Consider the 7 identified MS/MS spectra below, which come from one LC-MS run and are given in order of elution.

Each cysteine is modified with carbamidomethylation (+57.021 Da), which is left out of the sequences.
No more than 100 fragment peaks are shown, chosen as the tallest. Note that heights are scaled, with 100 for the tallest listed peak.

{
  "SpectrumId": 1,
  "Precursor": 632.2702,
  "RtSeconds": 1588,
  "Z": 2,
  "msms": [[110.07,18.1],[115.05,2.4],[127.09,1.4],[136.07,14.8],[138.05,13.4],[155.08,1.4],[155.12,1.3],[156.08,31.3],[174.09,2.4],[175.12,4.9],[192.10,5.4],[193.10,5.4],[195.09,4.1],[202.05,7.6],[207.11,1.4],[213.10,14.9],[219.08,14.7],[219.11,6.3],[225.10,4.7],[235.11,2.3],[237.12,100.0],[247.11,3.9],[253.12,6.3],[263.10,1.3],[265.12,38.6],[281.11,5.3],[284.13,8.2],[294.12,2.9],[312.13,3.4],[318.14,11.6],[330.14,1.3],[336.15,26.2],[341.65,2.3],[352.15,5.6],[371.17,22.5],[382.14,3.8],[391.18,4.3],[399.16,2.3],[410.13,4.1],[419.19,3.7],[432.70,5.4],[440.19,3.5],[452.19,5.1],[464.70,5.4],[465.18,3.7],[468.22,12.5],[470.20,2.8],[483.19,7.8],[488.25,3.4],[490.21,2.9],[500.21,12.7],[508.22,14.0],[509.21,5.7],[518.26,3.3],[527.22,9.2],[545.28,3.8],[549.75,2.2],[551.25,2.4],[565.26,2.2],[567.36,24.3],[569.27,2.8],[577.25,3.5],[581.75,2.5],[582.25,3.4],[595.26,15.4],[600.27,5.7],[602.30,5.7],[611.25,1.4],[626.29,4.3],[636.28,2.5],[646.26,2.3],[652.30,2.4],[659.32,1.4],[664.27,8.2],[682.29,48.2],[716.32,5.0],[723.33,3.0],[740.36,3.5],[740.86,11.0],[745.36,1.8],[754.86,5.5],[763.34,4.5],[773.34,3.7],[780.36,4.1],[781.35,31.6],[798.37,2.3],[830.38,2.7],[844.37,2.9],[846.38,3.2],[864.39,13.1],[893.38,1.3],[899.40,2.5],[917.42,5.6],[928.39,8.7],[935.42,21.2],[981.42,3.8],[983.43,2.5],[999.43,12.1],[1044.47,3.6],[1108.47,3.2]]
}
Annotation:
y(1): 156.08
y(2): 213.10
y(3): 284.13
y(4): 371.17
y(5): 508.22
y(6): 595.26
y(7): 682.29
y(7)^2: 341.65
y(8): 781.35
y(8)^2: 391.18
y(9): 928.39
y(9)^2: 464.70
y(10): 999.43
y(10)^2: 500.21
y(11)^2: 581.75
b(2): 265.12
b(3): 336.15
b(4): 483.19
b(5): 582.25
b(8): 893.38
b(11): 1108.47
y(2)-H2O: 195.09
y(5)-H2O: 490.21
y(6)-H2O: 577.25
y(7)-H2O: 664.27
y(8)-H2O: 763.34
y(9)-CH4SO: 864.39
y(9)-CH4SO^2: 432.70
y(10)-CH4SO: 935.42
y(10)-H2O: 981.42
y(10)-CH4SO^2: 468.22
y(11)-CH4SO^2: 549.75
b(2)-H2O: 247.11
b(3)-H2O: 318.14
b(4)-CH4SO: 419.19
b(5)-CH4SO: 518.26
b(11)-CH4SO: 1044.47
a(2): 237.12
p-CH4SO^2: 600.27
int(YA-CO): 207.11
int(AM(+15.99)): 219.08
int(SH): 225.10
int(YA): 235.11
int(SSH-H2O): 294.12
int(SSH): 312.13
int(YAM(+15.99)): 382.14
int(SSHS): 399.16
imm(H): 110.07
imm(Y): 136.07
What it could be:
1. TYAM(+15.99)VSSHSAGH [near certain, 99%]
Intensity explained: 73%
Bonds covered: 11 of 11
Protein match: Tuftelin (TUFT1, Q9NNX1)
Position in protein: 50-61

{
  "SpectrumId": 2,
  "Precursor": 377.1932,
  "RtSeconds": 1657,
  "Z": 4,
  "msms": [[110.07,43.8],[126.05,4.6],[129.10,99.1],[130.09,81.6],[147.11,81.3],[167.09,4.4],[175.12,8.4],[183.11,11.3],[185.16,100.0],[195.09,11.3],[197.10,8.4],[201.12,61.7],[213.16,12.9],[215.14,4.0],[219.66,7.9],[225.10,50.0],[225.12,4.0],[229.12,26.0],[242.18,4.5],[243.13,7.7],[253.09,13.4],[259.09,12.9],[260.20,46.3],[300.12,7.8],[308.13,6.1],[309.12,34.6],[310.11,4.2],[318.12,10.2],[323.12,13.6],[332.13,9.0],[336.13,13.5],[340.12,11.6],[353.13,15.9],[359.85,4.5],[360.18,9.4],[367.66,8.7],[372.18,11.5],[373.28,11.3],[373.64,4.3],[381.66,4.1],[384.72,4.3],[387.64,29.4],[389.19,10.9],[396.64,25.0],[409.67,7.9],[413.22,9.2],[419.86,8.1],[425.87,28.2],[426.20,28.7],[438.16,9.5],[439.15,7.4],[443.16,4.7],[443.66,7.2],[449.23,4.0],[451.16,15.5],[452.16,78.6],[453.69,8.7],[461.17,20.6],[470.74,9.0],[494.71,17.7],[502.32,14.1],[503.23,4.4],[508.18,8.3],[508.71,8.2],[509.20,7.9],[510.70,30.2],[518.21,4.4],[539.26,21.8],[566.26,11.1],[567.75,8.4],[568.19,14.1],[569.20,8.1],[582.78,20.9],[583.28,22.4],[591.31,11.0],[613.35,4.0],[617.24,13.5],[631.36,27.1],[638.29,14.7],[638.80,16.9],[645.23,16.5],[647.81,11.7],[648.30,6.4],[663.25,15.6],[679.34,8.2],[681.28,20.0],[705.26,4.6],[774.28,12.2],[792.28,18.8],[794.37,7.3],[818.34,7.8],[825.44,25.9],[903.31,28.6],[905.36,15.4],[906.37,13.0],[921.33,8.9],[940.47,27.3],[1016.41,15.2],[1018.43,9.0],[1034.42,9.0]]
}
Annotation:
y(1): 147.11
y(2): 260.20
y(3): 373.28
y(4): 502.32
y(5): 631.36
y(6)^2: 384.72
y(7): 825.44
y(7)^2: 413.22
y(8): 940.47
y(8)^2: 470.74
y(9)^2: 539.26
y(9)^3: 359.85
y(10)^2: 582.78
b(2): 213.16
y(1)-H2O: 129.10
y(1)-NH3: 130.09
y(2)-H2O: 242.18
y(5)-H2O: 613.35
y(11)-H2O^2: 638.29
a(2): 185.16
int(HDG): 310.11
int(SHD): 340.12
int(EEI): 372.18
int(DGHE): 439.15
imm(H): 110.07
y(10)^2 13C: 583.28
y(11)-H2O^2 13C: 638.80
What it could be:
1. LVESHDGHEEIIK [near certain, 99%]
Intensity explained: 42%
Bonds covered: 11 of 12
Protein match: Tuftelin (TUFT1, Q9NNX1)
Position in protein: 67-79

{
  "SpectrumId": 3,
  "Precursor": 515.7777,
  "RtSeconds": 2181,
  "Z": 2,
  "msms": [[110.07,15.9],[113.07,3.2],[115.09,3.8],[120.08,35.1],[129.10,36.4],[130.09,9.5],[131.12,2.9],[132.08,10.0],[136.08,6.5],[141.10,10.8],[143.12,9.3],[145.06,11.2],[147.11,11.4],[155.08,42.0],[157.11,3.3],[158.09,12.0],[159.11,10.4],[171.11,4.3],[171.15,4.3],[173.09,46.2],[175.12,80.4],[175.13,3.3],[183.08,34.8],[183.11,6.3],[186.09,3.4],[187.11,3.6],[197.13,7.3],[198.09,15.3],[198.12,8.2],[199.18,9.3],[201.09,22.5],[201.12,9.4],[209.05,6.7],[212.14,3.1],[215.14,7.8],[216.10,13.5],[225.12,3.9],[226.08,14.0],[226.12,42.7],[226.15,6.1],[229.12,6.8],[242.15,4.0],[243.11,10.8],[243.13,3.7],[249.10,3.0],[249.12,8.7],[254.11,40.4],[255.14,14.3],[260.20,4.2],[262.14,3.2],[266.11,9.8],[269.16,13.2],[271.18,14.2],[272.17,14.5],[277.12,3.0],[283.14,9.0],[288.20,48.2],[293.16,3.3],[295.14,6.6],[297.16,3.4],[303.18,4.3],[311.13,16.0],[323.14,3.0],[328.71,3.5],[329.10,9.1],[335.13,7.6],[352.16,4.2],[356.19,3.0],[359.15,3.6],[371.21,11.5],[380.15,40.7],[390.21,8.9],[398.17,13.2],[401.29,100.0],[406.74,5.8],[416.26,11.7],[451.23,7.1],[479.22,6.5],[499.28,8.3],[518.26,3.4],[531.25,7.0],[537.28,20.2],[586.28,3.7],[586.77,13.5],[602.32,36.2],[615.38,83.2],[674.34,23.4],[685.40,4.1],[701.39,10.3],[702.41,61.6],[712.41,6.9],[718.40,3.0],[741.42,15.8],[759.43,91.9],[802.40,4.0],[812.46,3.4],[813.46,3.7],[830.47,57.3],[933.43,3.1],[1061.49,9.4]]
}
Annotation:
y(1): 175.12
y(2): 288.20
y(3): 401.29
y(5): 615.38
y(6): 702.41
y(7): 759.43
y(8): 830.47
b(2): 201.09
y(1)-H2O: 157.11
y(1)-NH3: 158.09
y(2)-NH3: 271.18
y(4)-NH3: 499.28
y(7)-H2O: 741.42
y(7)-H2O^2: 371.21
y(8)-H2O: 812.46
y(8)-H2O^2: 406.74
b(2)-H2O: 183.08
b(3)-H2O: 254.11
b(4)-H2O: 311.13
b(5)-H2O: 398.17
a(2): 173.09
int(GS): 145.06
int(SV-CO): 159.11
int(SV): 187.11
int(AGS-H2O): 198.09
int(DI-CO): 201.12
int(AGS): 216.10
int(DI): 229.12
int(GSVD): 359.15
What it could be:
1. Q(+0.98)AAGSVDILR [near certain, 99%]
Intensity explained: 55%
Bonds covered: 7 of 9
Protein match: Tuftelin (TUFT1, Q9NNX1)
Position in protein: 18-27

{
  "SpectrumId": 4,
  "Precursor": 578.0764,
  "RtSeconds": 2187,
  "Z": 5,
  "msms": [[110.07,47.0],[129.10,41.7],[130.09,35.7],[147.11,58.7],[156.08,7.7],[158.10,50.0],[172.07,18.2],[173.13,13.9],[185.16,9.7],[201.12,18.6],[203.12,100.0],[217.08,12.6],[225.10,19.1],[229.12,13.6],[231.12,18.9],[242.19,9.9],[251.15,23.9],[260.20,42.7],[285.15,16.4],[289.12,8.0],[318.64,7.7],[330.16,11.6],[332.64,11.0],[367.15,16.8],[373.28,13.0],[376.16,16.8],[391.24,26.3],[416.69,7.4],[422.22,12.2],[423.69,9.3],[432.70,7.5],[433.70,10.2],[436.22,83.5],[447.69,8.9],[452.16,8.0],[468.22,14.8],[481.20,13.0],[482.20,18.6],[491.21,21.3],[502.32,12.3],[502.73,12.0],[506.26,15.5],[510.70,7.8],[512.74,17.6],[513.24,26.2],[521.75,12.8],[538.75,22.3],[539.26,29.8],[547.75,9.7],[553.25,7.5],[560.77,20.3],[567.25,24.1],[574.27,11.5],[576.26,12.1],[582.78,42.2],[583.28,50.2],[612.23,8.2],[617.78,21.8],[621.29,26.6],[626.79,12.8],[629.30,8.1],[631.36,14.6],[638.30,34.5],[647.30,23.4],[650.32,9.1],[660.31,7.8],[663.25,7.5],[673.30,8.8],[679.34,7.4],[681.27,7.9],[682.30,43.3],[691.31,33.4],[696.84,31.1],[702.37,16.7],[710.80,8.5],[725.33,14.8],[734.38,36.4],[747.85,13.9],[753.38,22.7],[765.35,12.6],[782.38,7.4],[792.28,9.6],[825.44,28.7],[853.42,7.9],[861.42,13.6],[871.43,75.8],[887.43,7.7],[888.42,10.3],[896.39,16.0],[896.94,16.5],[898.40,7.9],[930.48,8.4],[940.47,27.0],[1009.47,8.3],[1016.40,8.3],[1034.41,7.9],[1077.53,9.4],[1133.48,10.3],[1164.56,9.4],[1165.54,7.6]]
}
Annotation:
y(1): 147.11
y(2): 260.20
y(3): 373.28
y(4): 502.32
y(5): 631.36
y(7): 825.44
y(8): 940.47
y(9): 1077.53
y(9)^2: 539.26
y(10): 1164.56
y(10)^2: 582.78
y(11)^2: 647.30
y(12)^2: 696.84
y(13)^2: 753.38
y(15)^2: 861.42
y(16)^2: 896.94
y(22)^3: 782.38
b(2): 231.12
b(9)^2: 447.69
b(10)^2: 491.21
b(11)^2: 547.75
b(12): 1165.54
b(12)^2: 583.28
b(13)^2: 626.79
b(14)^2: 691.31
b(15)^2: 747.85
y(1)-H2O: 129.10
y(1)-NH3: 130.09
y(2)-H2O: 242.19
y(11)-H2O^2: 638.30
y(16)-NH3^2: 888.42
b(10)-H2O^2: 482.20
b(11)-H2O^2: 538.75
b(12)-H2O^2: 574.27
b(13)-H2O^2: 617.78
a(2): 203.12
int(SL-CO): 173.13
int(SL): 201.12
int(SE): 217.08
int(SH): 225.10
int(VE): 229.12
int(SEL): 330.16
imm(H): 110.07
What it could be:
1. MVSSHSAGHSLASELVESHDGHEEIIK [near certain, 99%]
Intensity explained: 52%
Bonds covered: 19 of 26
Protein match: Tuftelin (TUFT1, Q9NNX1)
Position in protein: 53-79

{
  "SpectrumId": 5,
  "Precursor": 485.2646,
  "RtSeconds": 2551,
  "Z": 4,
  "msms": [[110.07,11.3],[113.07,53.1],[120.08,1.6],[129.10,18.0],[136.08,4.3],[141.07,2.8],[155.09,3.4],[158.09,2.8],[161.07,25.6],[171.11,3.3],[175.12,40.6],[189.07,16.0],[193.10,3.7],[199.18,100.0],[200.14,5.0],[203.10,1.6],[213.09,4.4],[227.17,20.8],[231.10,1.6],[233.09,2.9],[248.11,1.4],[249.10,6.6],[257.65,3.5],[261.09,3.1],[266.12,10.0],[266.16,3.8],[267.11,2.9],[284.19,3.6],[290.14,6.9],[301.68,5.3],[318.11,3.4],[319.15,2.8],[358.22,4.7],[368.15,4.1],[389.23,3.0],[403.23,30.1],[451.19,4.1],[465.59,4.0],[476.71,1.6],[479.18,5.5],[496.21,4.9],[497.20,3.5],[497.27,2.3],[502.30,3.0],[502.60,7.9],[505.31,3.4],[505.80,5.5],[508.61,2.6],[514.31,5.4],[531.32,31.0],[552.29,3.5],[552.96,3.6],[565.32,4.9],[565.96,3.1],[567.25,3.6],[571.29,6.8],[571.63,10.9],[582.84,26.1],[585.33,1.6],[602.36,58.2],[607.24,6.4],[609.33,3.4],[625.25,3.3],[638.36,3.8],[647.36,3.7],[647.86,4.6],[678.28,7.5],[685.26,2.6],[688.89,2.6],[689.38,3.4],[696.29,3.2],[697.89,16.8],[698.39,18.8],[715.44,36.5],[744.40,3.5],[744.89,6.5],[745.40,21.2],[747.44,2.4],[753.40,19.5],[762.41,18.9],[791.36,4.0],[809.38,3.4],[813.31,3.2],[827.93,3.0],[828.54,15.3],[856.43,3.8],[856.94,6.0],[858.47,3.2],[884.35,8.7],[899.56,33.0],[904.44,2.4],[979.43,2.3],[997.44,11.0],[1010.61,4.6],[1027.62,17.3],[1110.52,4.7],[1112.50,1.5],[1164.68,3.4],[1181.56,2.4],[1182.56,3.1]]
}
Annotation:
y(3): 403.23
y(4): 531.32
y(4)^2: 266.16
y(5): 602.36
y(5)^2: 301.68
y(6): 715.44
y(6)^2: 358.22
y(8): 899.56
y(9): 1027.62
y(9)^2: 514.31
y(10): 1164.68
y(10)^2: 582.84
y(11)^2: 647.36
y(12)^2: 697.89
y(12)^3: 465.59
y(13)^2: 762.41
y(13)^3: 508.61
y(14)^2: 827.93
y(14)^3: 552.29
y(15)^2: 856.43
y(15)^3: 571.29
b(2): 227.17
b(3): 284.19
b(10): 1110.52
y(4)-NH3^2: 257.65
y(5)-NH3: 585.33
y(9)-H2O^2: 505.31
y(9)-NH3^2: 505.80
y(11)-H2O^2: 638.36
y(12)-H2O^2: 688.89
y(13)-H2O^2: 753.40
a(2): 199.18
int(GM-CO): 161.07
int(LG): 171.11
int(GM): 189.07
int(AK): 200.14
int(ET-CO): 203.10
int(ET-H2O): 213.09
int(ET): 231.10
int(ME-CO): 233.09
int(EH-H2O): 249.10
int(ME): 261.09
int(HQ): 266.12
int(EH): 267.11
int(GME): 318.11
int(TEH): 368.15
int(TEHQ): 496.21
imm(H): 110.07
y(15)^3 13C: 571.63
y(11)^2 13C: 647.86
y(12)^2 13C: 698.39
What it could be:
1. LLGMETEHQALLAKVRE [near certain, 99%]
Intensity explained: 66%
Bonds covered: 13 of 16
Protein match: Tuftelin (TUFT1, Q9NNX1)
Position in protein: 236-252

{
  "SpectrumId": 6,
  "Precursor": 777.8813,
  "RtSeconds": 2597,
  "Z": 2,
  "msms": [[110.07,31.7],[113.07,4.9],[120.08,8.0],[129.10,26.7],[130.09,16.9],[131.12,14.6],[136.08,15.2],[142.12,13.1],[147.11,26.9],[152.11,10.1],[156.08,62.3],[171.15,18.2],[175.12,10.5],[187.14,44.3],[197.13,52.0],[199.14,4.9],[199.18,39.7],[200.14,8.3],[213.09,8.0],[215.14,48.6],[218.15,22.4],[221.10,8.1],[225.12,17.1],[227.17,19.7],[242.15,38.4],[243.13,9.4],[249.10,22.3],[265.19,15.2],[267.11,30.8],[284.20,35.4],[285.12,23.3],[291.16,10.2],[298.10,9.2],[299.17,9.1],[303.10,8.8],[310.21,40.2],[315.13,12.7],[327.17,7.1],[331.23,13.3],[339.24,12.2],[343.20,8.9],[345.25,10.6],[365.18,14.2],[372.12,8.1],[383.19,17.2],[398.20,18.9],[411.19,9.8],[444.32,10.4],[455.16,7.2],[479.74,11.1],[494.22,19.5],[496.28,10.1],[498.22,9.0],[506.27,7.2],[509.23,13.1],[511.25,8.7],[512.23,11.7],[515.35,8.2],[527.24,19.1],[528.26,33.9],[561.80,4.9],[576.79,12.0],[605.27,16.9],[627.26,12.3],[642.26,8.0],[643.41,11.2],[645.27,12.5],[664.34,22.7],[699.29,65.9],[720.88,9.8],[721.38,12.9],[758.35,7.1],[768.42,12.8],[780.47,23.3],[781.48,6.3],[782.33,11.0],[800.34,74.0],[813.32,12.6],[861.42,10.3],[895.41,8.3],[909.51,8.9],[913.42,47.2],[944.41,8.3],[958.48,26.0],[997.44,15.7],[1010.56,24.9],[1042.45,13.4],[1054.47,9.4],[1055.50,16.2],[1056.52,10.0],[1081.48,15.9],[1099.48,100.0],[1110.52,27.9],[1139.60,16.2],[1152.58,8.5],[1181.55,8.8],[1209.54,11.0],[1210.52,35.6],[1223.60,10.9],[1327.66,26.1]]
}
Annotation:
y(1): 156.08
y(2): 285.12
y(3): 398.20
y(4): 527.24
y(6): 699.29
y(7): 800.34
y(8): 913.42
y(10): 1099.48
b(2): 215.14
y(2)-H2O: 267.11
y(4)-H2O: 509.23
y(7)-H2O: 782.33
y(8)-H2O: 895.41
y(10)-H2O: 1081.48
y(11)-H2O: 1209.54
y(11)-NH3: 1210.52
y(11)-H2O^2: 605.27
b(2)-H2O: 197.13
b(3)-H2O: 310.21
b(5)-NH3: 496.28
a(2): 187.14
int(EL-H2O): 225.12
int(LQ): 242.15
int(EL): 243.13
int(LQG): 299.17
int(QGE): 315.13
int(TLQ): 343.20
imm(H): 110.07
What it could be:
1. LTLQGELTGDELEH [near certain, 99%]
Intensity explained: 47%
Bonds covered: 9 of 13
Protein match: Tuftelin (TUFT1, Q9NNX1)
Position in protein: 28-41
Probably mixed in: LLGMETEHQALLAK, 2+, precursor 777.42. Ions: y(1) 147.11, y(2) 218.15, b(2) 227.17, b(3) 284.20, y(3) 331.23, y(4) 444.32, y(5) 515.35, y(6) 643.41, y(7) 780.47, y(8) 909.51, y(9) 1010.56, b(10) 1110.52, y(10) 1139.60, b(11) 1223.60, y(12) 1327.66

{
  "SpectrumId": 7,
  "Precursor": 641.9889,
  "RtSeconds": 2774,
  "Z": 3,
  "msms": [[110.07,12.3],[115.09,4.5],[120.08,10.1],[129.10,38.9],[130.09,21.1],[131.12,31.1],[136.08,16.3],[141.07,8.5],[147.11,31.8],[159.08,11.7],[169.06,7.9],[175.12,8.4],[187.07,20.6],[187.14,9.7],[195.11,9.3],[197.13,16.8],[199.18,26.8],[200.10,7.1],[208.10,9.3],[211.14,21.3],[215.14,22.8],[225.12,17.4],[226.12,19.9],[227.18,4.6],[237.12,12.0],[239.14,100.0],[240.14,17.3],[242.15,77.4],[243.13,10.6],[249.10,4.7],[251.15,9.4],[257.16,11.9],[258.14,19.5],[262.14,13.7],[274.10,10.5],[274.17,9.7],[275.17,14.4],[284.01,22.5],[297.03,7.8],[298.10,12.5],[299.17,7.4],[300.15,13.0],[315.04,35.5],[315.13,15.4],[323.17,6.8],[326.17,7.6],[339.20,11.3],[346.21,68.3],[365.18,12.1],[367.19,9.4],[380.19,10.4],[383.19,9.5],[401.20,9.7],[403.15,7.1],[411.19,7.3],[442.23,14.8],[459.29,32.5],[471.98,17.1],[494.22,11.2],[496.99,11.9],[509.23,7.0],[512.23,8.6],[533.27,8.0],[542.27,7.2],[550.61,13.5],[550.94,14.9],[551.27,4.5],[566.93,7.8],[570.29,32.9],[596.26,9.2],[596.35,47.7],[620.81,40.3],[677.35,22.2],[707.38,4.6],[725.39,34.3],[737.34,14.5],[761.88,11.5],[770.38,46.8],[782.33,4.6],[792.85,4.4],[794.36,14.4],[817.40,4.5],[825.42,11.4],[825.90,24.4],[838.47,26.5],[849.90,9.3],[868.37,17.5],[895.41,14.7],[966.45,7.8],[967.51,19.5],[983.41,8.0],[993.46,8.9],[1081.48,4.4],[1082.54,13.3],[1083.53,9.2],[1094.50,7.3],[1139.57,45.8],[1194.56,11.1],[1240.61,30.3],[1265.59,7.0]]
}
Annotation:
y(1): 147.11
y(2): 275.17
y(3): 346.21
y(4): 459.29
y(5): 596.35
y(6): 725.39
y(7): 838.47
y(8): 967.51
y(9): 1082.54
y(10): 1139.57
y(10)^2: 570.29
y(11): 1240.61
y(11)^2: 620.81
y(12)^2: 677.35
y(14)^2: 770.38
b(4): 442.23
y(1)-H2O: 129.10
y(1)-NH3: 130.09
y(2)-NH3: 258.14
y(6)-H2O: 707.38
y(9)-NH3^2: 533.27
y(15)-NH3^2: 825.90
b(2)-H2O: 239.14
b(3)-H2O: 367.19
int(TG-H2O): 141.07
int(TG): 159.08
int(GE-H2O): 169.06
int(GE): 187.07
int(LT-CO): 187.14
int(LT-H2O): 197.13
int(AQ): 200.10
int(LT): 215.14
int(EL-H2O): 225.12
int(LQ): 242.15
int(EL): 243.13
int(HI): 251.15
int(TGD): 274.10
int(LQG): 299.17
int(GEL): 300.15
int(QGE): 315.13
int(LEH): 380.19
int(GELT): 401.20
int(TGDE): 403.15
int(ELEH): 509.23
imm(H): 110.07
What it could be:
1. (+42.01)-TLQGELTGDELEHIAQK [near certain, 99%]
Intensity explained: 62%
Bonds covered: 14 of 16
Protein match: Tuftelin (TUFT1, Q9NNX1)
Position in protein: 29-45

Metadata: The specimen is from Homo sapiens. The fragmentation method was HCD.